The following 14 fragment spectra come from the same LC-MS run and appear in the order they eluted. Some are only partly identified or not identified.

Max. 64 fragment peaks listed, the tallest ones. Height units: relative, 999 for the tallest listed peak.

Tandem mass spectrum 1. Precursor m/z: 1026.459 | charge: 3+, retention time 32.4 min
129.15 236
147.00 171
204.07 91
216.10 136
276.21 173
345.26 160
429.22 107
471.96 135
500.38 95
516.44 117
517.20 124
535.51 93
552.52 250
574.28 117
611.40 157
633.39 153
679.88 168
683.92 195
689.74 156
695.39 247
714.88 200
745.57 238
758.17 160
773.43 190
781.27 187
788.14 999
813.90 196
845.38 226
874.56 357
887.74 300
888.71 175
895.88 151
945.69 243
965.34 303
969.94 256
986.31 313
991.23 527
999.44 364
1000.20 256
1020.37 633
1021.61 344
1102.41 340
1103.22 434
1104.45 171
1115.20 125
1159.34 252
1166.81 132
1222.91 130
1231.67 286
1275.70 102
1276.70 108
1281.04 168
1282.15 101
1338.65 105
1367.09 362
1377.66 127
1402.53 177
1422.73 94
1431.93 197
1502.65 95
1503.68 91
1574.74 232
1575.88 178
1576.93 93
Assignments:
| m/z | ion |
|---|---|
| 147.00 | y1 +K |
| 276.21 | y2 +E |
| 633.39 | y5 +PME |
| 552.52 | y10^2 |
| 1275.70 | y12 +GD |
| 1574.74 | y15 +PTT |
| 788.14 | y15^2 |
| 945.69 | y18^2 +DSL |
| 1102.41 | y21^2 +PTD |
| 1166.81 | y22^2 +E |
| 1281.04 | y24^2 +VE |
| 1367.09 | y26^2 +GD |
| 216.10 | b2 +SK |
| 345.26 | b3 +E |
| 517.20 | b5 +GD |
| 874.56 | b8 +VEE |
| 695.39 | b13^2 |
| 1502.65 | b14 +L |
| 1222.91 | b24^2 |
| 129.15 | y1-18 |
| 1020.37 | precursor-18^3 |
| 1503.68 | b14 iso1 |
| 1575.88 | y15 iso1 |
ID: SKEGDVEEPTDDSLPTTGDAGGREPMEEK selected as M+1 (good, 90%)
Molecular formula: C124H198N34O55S
Calculated monoisotopic mass: 3075.3462 Da
Explained intensity: 41%
Observed mass: 3076.355 Da (M+1 peak)

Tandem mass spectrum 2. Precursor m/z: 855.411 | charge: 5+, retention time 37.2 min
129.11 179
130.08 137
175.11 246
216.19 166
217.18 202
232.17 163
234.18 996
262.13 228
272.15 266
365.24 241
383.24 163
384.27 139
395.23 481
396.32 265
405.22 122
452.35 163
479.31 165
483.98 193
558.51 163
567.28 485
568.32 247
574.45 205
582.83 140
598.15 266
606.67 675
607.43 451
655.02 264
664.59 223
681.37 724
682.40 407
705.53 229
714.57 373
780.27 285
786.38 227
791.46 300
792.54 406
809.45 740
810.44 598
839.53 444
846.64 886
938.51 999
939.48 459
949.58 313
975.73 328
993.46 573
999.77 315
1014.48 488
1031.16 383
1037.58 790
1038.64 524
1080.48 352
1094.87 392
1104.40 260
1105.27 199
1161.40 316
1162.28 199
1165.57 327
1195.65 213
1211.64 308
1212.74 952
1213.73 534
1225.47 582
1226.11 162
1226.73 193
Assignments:
| m/z | ion |
|---|---|
| 175.11 | y1 +R |
| 232.17 | y2 +G |
| 395.23 | y3 +Y |
| 567.28 | y5 +GD |
| 681.37 | y6 +N |
| 809.45 | y7 +Q |
| 405.22 | y7^2 |
| 938.51 | y8 +E |
| 1037.58 | y9 +V |
| 1165.57 | y10 +Q |
| 262.13 | b2 +NF |
| 483.98 | b8^2 |
| 582.83 | b10^2 +PT |
| 780.27 | b14^2 |
| 1104.40 | b19^2 |
| 1161.40 | b20^2 +L |
| 1225.47 | b21^2 +Q |
| 234.18 | a2 |
| 682.40 | y6 iso1 |
| 939.48 | y8 iso1 |
| 1038.64 | y9 iso1 |
ID: NFPAERHNPTVTGHQEQTYLQKETSTLQVEQNGDYGR (good, 90%)
Molecular formula: C182H278N56O64
Calculated monoisotopic mass: 4272.0220 Da
Explained intensity: 40%
Taxon: Homo sapiens
Observed mass: 4272.019 Da

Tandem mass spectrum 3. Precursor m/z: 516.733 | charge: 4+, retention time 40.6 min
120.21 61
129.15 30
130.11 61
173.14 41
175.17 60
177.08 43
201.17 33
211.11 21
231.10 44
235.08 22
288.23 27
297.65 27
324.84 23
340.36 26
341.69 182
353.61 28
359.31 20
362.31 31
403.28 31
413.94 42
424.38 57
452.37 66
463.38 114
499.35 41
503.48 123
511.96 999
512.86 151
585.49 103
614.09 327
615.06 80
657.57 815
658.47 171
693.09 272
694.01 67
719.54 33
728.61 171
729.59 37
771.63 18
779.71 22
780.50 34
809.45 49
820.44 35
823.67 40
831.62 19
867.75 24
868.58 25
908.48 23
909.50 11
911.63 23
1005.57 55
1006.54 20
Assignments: none made
ID: no reliable match
Observed mass: 2062.903 Da

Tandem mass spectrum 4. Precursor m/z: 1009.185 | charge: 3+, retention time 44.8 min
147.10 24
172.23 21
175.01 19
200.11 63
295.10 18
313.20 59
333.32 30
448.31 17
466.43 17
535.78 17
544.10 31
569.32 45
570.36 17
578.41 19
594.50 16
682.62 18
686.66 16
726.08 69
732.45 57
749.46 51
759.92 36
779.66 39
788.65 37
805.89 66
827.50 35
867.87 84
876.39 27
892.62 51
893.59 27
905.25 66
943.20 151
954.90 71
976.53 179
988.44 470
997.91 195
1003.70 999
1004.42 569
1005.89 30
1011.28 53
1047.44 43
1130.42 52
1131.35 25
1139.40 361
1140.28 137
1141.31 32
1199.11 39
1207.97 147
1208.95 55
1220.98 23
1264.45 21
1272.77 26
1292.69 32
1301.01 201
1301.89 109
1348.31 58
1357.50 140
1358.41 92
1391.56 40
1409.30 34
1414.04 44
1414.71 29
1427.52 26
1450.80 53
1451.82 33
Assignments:
| m/z | ion |
|---|---|
| 569.32 | y5 |
| 892.62 | y8 +PLL |
| 1450.80 | y14 |
| 726.08 | y14^2 |
| 1003.70 | y18^2 |
| 1139.40 | y21^2 +PSS |
| 759.92 | y21^3 |
| 1207.97 | y22^2 +H |
| 1301.01 | y24^2 +GE |
| 867.87 | y24^3 |
| 1357.50 | y25^2 +L |
| 1414.04 | y26^2 +I |
| 943.20 | y26^3 |
| 200.11 | b2 +QA |
| 313.20 | b3 +I |
| 749.46 | b7 |
| 788.65 | b14^2 |
| 1348.31 | y25-18^2 |
| 732.45 | b7-17 |
| 172.23 | a2 |
| 570.36 | y5 iso1 |
| 893.59 | y8 iso1 |
| 1451.82 | y14 iso1 |
ID: QAILGEHPSSFRHDGYGSHGPLLPLPSR (good, 90%)
Molecular formula: C135H205N41O39
Calculated monoisotopic mass: 3024.5318 Da
Explained intensity: 50%
Taxon: Homo sapiens
Observed mass: 3024.533 Da

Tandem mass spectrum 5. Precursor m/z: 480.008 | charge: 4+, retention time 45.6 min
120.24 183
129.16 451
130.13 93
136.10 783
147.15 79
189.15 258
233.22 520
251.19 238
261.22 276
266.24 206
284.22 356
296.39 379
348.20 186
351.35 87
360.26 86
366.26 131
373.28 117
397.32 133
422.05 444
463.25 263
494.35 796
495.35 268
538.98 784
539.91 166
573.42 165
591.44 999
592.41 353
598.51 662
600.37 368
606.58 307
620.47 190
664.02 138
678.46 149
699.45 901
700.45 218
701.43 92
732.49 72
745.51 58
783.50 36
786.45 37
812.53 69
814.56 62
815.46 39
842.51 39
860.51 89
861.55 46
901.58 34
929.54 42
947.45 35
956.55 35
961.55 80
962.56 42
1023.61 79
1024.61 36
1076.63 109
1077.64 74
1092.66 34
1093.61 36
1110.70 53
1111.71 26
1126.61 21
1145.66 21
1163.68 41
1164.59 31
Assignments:
| m/z | ion |
|---|---|
| 147.15 | y1 +K |
| 284.22 | y2 +H |
| 397.32 | y3 +L |
| 494.35 | y4 +P |
| 591.44 | y5 +P |
| 296.39 | y5^2 |
| 678.46 | y6 +S |
| 956.55 | y8 +DY |
| 351.35 | b6^2 |
| 814.56 | b7 +L |
| 961.55 | b8 +F |
| 1076.63 | b9 +D |
| 538.98 | b9^2 |
| 620.47 | b10^2 +Y |
| 664.02 | b11^2 +S |
| 129.16 | y1-18 |
| 266.24 | y2-18 |
| 573.42 | y5-18 |
| 189.15 | a2 |
| 120.24 | F immonium |
| 136.10 | Y immonium |
| 495.35 | y4 iso1 |
| 592.41 | y5 iso1 |
| 815.46 | b7 iso1 |
| 962.56 | b8 iso1 |
| 1077.64 | b9 iso1 |
ID: SEKLKDLFDYSPPLHK (firm, 99%)
Molecular formula: C89H137N21O26
Calculated monoisotopic mass: 1916.0044 Da
Explained intensity: 55%
Taxon: Homo sapiens
Observed mass: 1916.003 Da

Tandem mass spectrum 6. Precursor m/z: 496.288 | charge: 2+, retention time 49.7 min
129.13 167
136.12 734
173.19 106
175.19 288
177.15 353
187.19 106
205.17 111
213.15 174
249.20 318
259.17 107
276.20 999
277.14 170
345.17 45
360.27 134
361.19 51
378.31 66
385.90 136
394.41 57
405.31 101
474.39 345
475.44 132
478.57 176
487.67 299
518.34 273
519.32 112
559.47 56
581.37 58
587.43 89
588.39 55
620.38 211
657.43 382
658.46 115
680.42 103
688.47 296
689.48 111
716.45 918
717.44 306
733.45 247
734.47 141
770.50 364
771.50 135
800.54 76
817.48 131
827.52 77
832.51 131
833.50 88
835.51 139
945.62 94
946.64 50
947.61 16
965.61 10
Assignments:
| m/z | ion |
|---|---|
| 175.19 | y1 +R |
| 474.39 | y4 +VSL |
| 716.45 | y7 +GGK |
| 394.41 | y8^2 +A |
| 205.17 | b2 +GF |
| 276.20 | b3 +A |
| 518.34 | b6 +GGK |
| 817.48 | b9 +VSL |
| 770.50 | y8-17 |
| 187.19 | b2-18 |
| 800.54 | b9-17 |
| 177.15 | a2 |
| 487.67 | precursor-18^2 |
| 475.44 | y4 iso1 |
| 519.32 | b6 iso1 |
| 717.44 | y7 iso1 |
| 771.50 | y8-17 iso1 |
ID: GFAGGKVSLR (speculative, 35%)
Observed mass: 990.561 Da

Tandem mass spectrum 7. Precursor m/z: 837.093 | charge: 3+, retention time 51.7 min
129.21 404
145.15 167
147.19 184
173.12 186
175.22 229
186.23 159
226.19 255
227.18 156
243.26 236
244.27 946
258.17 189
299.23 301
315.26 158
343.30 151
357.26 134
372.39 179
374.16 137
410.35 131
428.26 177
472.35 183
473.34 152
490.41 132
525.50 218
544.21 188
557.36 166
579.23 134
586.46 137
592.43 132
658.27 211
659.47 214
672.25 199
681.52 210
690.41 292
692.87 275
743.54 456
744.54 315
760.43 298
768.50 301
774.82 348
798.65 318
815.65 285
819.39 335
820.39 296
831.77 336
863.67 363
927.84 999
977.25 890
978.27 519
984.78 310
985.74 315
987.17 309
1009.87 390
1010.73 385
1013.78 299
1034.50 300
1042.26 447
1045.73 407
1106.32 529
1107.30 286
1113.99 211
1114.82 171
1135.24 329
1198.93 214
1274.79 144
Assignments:
| m/z | ion |
|---|---|
| 147.19 | y1 +K |
| 244.27 | y2 +P |
| 343.30 | y3 +V |
| 681.52 | y7 |
| 768.50 | y8 +S |
| 579.23 | y12^2 |
| 798.65 | y16^2 |
| 927.84 | y18^2 +EE |
| 977.25 | y19^2 +V |
| 1106.32 | y21^2 +EE |
| 1198.93 | y23^2 +GQ |
| 299.23 | b3 +LGQ |
| 428.26 | b4 +E |
| 557.36 | b5 +E |
| 129.21 | y1-18 |
| 226.19 | y2-18 |
| 410.35 | b4-18 |
ID: LGQEEVEEERGPAM(+15.99)AVSPLGAVPK (firm, 99%)
Molecular formula: C107H177N29O38S
Calculated monoisotopic mass: 2508.2530 Da
Explained intensity: 34%
Taxon: Homo sapiens
Observed mass: 2508.257 Da

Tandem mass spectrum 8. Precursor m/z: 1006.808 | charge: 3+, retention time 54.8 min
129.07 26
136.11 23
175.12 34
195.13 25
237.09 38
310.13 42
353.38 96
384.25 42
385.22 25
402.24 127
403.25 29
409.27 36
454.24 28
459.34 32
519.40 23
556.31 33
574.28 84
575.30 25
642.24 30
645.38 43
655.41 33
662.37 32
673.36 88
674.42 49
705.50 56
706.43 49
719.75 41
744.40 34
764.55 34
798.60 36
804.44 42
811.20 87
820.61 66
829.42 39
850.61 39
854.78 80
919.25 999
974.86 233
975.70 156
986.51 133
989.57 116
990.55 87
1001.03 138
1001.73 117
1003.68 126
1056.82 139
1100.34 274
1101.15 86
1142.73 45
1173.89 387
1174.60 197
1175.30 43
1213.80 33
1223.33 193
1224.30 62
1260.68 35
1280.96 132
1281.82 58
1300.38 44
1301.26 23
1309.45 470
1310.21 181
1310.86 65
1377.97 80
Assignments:
| m/z | ion |
|---|---|
| 175.12 | y1 +R |
| 705.50 | y5 |
| 353.38 | y5^2 |
| 662.37 | y11^2 |
| 811.20 | y14^2 +PSI |
| 854.78 | y15^2 +S |
| 919.25 | y16^2 +E |
| 1173.89 | y21^2 |
| 1223.33 | y22^2 +V |
| 1280.96 | y23^2 +D |
| 1377.97 | y25^2 +HG |
| 459.34 | b4 |
| 574.28 | b5 +D |
| 673.36 | b6 +V |
| 556.31 | b5-18 |
| 655.41 | b6-18 |
| 237.09 | a2 |
| 645.38 | a6 |
| 402.24 | y3 or b3 |
| 1056.82 | y19^2 or b20^2 |
| 1100.34 | y20^2 or b21^2 |
| 1309.45 | y24^2 or b24^2 |
| 1001.03 | precursor-18^3 |
| 136.11 | Y immonium |
| 575.30 | b5 iso1 |
| 674.42 | b6 iso1 |
ID: TYHGDVFSTSSESPSIISSESDFRQVR (firm, 99%)
Molecular formula: C129H196N36O48
Calculated monoisotopic mass: 3017.4003 Da
Explained intensity: 60%
Taxon: Homo sapiens
Observed mass: 3017.402 Da

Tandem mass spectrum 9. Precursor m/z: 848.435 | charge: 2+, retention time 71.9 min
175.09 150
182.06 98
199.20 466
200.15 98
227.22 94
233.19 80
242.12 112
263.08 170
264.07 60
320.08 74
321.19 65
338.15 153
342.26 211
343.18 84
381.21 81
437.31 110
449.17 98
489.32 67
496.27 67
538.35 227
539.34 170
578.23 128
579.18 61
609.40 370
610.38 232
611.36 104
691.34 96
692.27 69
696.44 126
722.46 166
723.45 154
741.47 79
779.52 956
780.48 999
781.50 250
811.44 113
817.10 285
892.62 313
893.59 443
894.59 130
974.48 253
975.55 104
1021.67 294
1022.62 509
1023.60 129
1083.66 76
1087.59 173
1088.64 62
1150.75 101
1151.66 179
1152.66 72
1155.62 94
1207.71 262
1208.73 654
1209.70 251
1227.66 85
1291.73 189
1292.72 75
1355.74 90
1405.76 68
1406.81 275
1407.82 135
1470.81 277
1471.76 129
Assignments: none made
ID: none found
Observed mass: 1694.855 Da

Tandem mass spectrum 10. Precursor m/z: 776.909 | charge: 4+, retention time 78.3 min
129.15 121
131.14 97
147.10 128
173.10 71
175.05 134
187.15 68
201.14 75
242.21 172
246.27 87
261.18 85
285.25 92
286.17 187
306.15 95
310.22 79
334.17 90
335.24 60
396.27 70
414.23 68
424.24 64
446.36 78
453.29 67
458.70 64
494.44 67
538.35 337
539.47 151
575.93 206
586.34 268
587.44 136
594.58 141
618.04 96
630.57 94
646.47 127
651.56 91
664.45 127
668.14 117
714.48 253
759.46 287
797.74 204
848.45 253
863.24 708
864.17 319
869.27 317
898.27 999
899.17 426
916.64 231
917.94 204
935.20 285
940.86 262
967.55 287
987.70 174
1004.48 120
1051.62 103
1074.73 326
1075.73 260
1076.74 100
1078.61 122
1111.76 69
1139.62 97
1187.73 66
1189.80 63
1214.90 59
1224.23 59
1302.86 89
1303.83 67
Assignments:
| m/z | ion |
|---|---|
| 147.10 | y1 +K |
| 246.27 | y2 +V |
| 446.36 | y4 +SI |
| 916.64 | y8 |
| 987.70 | y9 +A |
| 494.44 | y9^2 |
| 1074.73 | y10 +S |
| 1187.73 | y11 +L |
| 594.58 | y11^2 |
| 863.24 | y16^2 |
| 575.93 | y16^3 |
| 797.74 | y23^3 |
| 869.27 | y25^3 +TL |
| 173.10 | b2 +GD |
| 286.17 | b3 +L |
| 414.23 | b4 +Q |
| 129.15 | y1-18 |
| 396.27 | b4-18 |
| 898.27 | y26^3 or y17^2 |
| 940.86 | y27^3 or y18-17^2 |
| 1302.86 | y12 or y25^2 |
| 1075.73 | y10 iso1 |
ID: GDLQSTLLEGHGTAPPDLDLSAINDKSIVK (firm, 99%)
Molecular formula: C134H222N36O48
Calculated monoisotopic mass: 3103.6037 Da
Explained intensity: 45%
Taxon: Homo sapiens
Observed mass: 3103.607 Da

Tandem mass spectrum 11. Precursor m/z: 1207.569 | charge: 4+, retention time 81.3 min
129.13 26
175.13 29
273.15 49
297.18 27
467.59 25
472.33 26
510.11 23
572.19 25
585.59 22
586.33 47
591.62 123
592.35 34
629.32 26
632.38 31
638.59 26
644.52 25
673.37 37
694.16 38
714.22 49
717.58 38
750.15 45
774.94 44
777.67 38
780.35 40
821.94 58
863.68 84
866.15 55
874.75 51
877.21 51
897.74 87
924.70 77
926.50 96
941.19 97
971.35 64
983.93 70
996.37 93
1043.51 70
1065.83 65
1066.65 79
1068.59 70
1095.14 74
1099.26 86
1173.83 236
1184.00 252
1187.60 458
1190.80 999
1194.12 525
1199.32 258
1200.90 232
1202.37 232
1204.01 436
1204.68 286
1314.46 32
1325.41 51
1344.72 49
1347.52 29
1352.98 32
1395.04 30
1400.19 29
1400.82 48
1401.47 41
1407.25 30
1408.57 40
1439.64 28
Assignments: none made
ID: unidentified
Observed mass: 4826.247 Da

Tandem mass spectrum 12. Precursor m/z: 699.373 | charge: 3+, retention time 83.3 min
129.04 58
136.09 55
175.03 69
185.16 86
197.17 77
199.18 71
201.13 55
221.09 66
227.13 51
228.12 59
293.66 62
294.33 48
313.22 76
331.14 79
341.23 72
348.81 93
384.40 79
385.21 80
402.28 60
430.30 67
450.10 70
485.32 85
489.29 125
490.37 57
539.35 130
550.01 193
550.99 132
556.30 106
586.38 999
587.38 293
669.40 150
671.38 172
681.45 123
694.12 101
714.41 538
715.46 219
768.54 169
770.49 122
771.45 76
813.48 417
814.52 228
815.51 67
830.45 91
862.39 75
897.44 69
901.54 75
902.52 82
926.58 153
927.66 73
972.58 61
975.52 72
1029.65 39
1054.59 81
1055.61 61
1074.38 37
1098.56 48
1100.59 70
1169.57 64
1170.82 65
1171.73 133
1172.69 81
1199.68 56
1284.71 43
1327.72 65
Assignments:
| m/z | ion |
|---|---|
| 175.03 | y1 +R |
| 586.38 | y5 |
| 714.41 | y6 +K |
| 201.13 | b2 +SL |
| 489.29 | b9^2 |
| 1171.73 | b11 +PP |
| 136.09 | Y immonium |
| 587.38 | y5 iso1 |
| 715.46 | y6 iso1 |
| 1172.69 | b11 iso1 |
ID: SLAAGVWEYPPNPKSRAPR (good, 90%)
Molecular formula: C95H146N28O26
Calculated monoisotopic mass: 2095.0963 Da
Explained intensity: 34%
Taxon: Homo sapiens
Observed mass: 2095.097 Da

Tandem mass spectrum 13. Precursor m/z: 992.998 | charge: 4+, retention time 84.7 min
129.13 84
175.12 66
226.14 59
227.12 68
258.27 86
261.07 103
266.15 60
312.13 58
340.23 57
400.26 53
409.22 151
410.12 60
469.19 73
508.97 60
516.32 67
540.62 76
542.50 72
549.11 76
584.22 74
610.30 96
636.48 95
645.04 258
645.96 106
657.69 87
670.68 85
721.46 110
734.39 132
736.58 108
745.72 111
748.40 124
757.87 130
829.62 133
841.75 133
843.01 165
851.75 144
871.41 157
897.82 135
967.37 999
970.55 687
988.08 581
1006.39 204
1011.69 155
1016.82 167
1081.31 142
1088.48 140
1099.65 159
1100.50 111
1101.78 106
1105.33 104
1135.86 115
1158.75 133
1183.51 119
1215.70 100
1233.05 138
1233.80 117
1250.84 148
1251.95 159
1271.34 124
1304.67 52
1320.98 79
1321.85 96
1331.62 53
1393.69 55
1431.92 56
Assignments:
| m/z | ion |
|---|---|
| 516.32 | y5 |
| 829.62 | y8 +PTD |
| 1331.62 | y12 |
| 841.75 | y15^2 +PPR |
| 967.37 | y18^2 +PPG |
| 1016.82 | y19^2 +V |
| 1081.31 | y20^2 +E |
| 721.46 | y20^3 |
| 1250.84 | y23^2 +PNQ |
| 970.55 | y27^3 |
| 258.27 | b2 +EQ |
| 734.39 | b6 |
| 1158.75 | b10 |
| 1135.86 | b21-18^2 |
| 261.07 | y2 or b4^2 |
ID: EQFDTLTPEPPVDPNQEVPPGPPRFQQVPTDALANK (good, 90%)
Molecular formula: C177H270N46O58
Calculated monoisotopic mass: 3967.9592 Da
Explained intensity: 36%
Taxon: Homo sapiens
Observed mass: 3967.963 Da

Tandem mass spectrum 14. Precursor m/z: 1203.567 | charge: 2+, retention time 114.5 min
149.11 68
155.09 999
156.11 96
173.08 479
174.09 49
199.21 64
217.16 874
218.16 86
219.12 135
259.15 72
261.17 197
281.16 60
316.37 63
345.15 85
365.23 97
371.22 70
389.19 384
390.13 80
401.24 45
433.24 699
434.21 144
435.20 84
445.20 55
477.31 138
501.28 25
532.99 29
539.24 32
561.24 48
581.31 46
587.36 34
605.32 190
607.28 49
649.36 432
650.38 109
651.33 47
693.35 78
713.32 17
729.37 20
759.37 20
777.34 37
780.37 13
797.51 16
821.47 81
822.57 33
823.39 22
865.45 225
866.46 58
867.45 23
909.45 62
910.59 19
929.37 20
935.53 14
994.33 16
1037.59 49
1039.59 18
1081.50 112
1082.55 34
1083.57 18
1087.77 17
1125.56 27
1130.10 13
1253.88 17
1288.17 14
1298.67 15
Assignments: none made
ID: no peptide assigned
Observed mass: 2405.119 Da

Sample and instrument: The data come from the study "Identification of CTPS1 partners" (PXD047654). The sample comes from Homo sapiens. The study asks which proteins associate with the CTP synthetase CTPS1. GFP-tagged CTPS1 or GFP alone was stably expressed in CTPS1-knockout HEK293T cells and pulled down with anti-GFP beads for interactor identification by LC-MS/MS, with four independent samples per bait. The sample: strain: HEK293T; material: cells; extract: GFP-Trap immunoprecipitate, on-bead tryptic digest. The sample was digested using trypsin. Mass spectrometer: Orbitrap Fusion. Fragmentation method: HCD. Fragment tolerance: 0.5 m/z.